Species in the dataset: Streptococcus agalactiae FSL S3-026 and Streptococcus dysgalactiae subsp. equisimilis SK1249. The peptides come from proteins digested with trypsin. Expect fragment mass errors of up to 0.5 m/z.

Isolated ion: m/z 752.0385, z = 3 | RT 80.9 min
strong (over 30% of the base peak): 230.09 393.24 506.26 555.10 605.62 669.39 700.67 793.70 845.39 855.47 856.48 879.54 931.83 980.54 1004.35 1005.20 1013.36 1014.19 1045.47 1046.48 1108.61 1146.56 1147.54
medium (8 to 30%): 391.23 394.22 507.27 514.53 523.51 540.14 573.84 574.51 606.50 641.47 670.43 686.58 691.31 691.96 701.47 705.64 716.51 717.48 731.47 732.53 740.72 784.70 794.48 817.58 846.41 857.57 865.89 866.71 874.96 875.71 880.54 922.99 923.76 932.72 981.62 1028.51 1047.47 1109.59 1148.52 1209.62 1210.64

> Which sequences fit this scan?
GWFDPQNTVTPGVVSYIYPN (0.90)

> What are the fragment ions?
y2 230.09
y3 393.24
y5 669.39
y7 855.47
y10 1108.61
y11 1209.62
b3 391.23
b6 731.47
b7 845.39
b9 1045.47
b10 1146.56
b10^2+ 573.84
b13^2+ 700.67
b15^2+ 793.70
b16^2+ 874.96
b17^2+ 931.83
b18^2+ 1013.36
b9-NH3 1028.51
y4 or b4 506.26
y3 isotope 394.22
y5 isotope 670.43
b7 isotope 846.41
y7 isotope 856.48
b9 isotope 1046.48
y10 isotope 1109.59
b10 isotope 1147.54
y11 isotope 1210.64

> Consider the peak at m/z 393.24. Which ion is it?
That peak, m/z 393.24, is y3: the last 3 residues (YPN), charge 1+.

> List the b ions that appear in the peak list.
b3, b6, b7, b9, b10, b13, b15, b16, b17 and b18.